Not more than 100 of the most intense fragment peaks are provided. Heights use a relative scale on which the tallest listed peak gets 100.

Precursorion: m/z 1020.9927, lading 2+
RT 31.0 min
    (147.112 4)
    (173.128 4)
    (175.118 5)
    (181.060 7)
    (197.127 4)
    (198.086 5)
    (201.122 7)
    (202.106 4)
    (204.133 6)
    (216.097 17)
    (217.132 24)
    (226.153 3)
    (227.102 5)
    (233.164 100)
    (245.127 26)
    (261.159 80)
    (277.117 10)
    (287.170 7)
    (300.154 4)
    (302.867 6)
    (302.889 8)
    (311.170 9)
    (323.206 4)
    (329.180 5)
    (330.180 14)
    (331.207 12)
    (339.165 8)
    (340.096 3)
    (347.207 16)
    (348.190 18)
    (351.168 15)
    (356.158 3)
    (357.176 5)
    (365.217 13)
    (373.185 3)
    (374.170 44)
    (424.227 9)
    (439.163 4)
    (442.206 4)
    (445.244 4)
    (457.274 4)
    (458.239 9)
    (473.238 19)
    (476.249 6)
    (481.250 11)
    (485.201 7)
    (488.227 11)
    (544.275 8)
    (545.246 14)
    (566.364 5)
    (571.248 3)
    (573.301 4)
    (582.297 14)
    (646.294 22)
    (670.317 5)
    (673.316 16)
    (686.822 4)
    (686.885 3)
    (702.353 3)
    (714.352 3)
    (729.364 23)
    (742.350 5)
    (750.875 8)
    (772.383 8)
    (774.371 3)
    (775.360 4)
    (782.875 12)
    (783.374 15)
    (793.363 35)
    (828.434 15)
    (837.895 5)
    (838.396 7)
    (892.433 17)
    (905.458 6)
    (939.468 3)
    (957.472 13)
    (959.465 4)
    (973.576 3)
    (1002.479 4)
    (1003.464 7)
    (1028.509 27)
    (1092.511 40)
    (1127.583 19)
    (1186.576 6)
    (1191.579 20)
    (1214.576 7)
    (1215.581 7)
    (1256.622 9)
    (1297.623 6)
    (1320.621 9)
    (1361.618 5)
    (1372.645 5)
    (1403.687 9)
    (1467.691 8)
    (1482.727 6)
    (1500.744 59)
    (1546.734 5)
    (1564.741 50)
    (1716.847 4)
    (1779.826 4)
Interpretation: FLSQPFQ[Deamidated]VAEVFTGHM[Oxidation]GK picked at isotope +1
Chance of being right: 0.90
PTMs: deamidation on Q7 and oxidation on M16
Intensity explained: 80%
Bonds covered: 15 of 17
Protein match: ATP synthase F(1) complex catalytic subunit beta, mitochondrial (Atp5f1b, P56480)
Residues: 463-480
Precursor neutral mass: 2039.971 Da (M+1 peak)
Stretches of unproven order: F1-L2, A9-E10
Ions assigned:
y1 147.112
y2 204.133
y3 351.168
y4 488.227
y5 545.246
y6 646.294
y7 793.363
y8 892.433
y10 1092.511
y11 1191.579
y12 1320.621
y13 1467.691
y14 1564.741
y14^2 782.875
y16 1779.826
b2 261.159
b3 348.190
b4 476.249
b5 573.301
y3-CH4SO 287.170
y4-CH4SO 424.227
y5-CH4SO 481.250
y6-CH4SO 582.297
y7-CH4SO 729.364
y7-H2O 775.360
y8-CH4SO 828.434
y9-CH4SO 957.472
y9-H2O 1003.464
y10-CH4SO 1028.509
y11-CH4SO 1127.583
y12-CH4SO 1256.622
y13-CH4SO 1403.687
y14-CH4SO 1500.744
y14-H2O 1546.734
y14-CH4SO^2 750.875
y15-H2O^2 837.895
y15-NH3^2 838.396
b3-H2O 330.180
b4-H2O 458.239
b6-H2O 702.353
a2 233.164
int. LS-CO 173.128
int. SQ-H2O 198.086
int. LS 201.122
int. SQ 216.097
int. PF-CO 217.132
int. PF 245.127
int. FQ[Deamidated] 277.117
int. Q[Deamidated]VA 300.154
int. LSQ-H2O 311.170
int. LSQ 329.180
int. QPF 373.185
int. PFQ[Deamidated] 374.170
int. PFQ[Deamidated]V 473.238
int. PFQ[Deamidated]VA 544.275
int. PFQ[Deamidated]VAE 673.316
y14^2+i 783.374

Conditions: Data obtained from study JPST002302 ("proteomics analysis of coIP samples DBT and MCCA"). Sampled organism(s): Mus musculus. Sample conditions: genotype: wild type; treatment: anti-DBT antibody pull-down. Digestion of the proteins employed trypsin. Spectra were recorded on Q Exactive using HCD fragmentation.